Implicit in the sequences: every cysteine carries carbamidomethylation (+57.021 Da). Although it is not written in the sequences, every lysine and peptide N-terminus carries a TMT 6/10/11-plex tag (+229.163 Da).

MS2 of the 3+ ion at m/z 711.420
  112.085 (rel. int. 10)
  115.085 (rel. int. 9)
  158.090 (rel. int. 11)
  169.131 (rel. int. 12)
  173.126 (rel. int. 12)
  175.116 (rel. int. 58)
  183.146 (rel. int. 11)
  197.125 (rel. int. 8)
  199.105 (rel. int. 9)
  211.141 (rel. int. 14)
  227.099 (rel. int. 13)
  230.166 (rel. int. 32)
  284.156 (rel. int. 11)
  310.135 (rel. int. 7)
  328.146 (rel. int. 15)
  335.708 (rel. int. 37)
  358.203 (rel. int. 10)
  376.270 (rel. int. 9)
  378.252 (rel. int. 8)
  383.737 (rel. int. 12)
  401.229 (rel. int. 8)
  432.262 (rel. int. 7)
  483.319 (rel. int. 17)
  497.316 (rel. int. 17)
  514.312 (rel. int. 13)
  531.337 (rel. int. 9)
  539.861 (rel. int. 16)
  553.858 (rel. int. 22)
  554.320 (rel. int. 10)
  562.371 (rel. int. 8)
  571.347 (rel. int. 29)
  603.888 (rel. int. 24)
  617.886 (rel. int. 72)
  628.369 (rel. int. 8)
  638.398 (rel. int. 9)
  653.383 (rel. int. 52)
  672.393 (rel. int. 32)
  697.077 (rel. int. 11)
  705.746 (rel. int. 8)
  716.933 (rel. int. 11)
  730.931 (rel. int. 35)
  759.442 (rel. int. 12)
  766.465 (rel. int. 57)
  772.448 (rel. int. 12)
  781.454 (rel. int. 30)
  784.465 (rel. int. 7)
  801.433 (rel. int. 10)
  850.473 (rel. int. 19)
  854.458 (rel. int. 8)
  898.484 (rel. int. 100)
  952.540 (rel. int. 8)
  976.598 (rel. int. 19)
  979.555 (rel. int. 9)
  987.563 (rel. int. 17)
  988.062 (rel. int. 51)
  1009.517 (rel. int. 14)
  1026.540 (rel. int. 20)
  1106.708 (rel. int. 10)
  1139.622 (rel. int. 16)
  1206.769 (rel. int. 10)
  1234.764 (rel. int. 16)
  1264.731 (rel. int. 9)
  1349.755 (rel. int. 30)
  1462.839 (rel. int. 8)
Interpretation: GGGLRLPLLQPETPVSLR [0.99]
Mods: only the fixed ones; Elemental formula: C93[13C]4H167N26[15N]O26; Calculated monoisotopic mass: 2131.2680 Da; Share of listed intensity explained: 76%; Bonds covered: 11 of 17; Protein: Protein scribble homolog (Scrib, Q80U72); Residues: 827-844; Neutral mass: 2131.238 Da; Order not shown by the fragments: G1-G3, P7-L8, P14-L17
Peak labels: 112.085 is R-NH3 immonium; 158.090 is y1-NH3; 169.131 is internal PV-CO; 175.116 is y1; 183.146 is internal LP-CO; 197.125 is internal PV; 199.105 is internal TP; 211.141 is internal LP; 227.099 is internal PE; 230.166 is tag ion; 284.156 is internal PVS; 310.135 is internal PET-H2O; 328.146 is internal PET; 335.708 is b5²⁺; 358.203 is y3-NH3; 383.737 is b6-NH3²⁺; 401.229 is b3; 432.262 is b7-NH3²⁺; 497.316 is b8²⁺; 514.312 is b4; 553.858 is b9²⁺; 554.320 is y5-NH3; 571.347 is y5; 617.886 is b10²⁺; 653.383 is b5-NH3; 672.393 is y6; 705.746 is precursor-NH3³⁺; 730.931 is b12²⁺; 766.465 is b6-NH3; 772.448 is b13-H2O²⁺; 781.454 is b13²⁺; 801.433 is y7; 898.484 is y8; 976.598 is b8-NH3; 1009.517 is y9-NH3; 1026.540 is y9; 1106.708 is b9; 1139.622 is y10; 1206.769 is a10; 1234.764 is b10; 1349.755 is y12; 1462.839 is y13

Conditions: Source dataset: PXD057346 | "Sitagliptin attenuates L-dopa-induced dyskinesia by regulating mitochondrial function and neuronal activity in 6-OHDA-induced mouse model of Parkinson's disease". The sample analysed here came from Mus musculus. Conditions of this sample: run type: fraction series; material: striatum; mixed conditions: vehicle + L-dopa and sitagliptin + L-dopa; fraction: fraction 01. Enzymatic digestion was performed using trypsin. Fragmentation was carried out by HCD, with Orbitrap Exploris 240 as the instrument.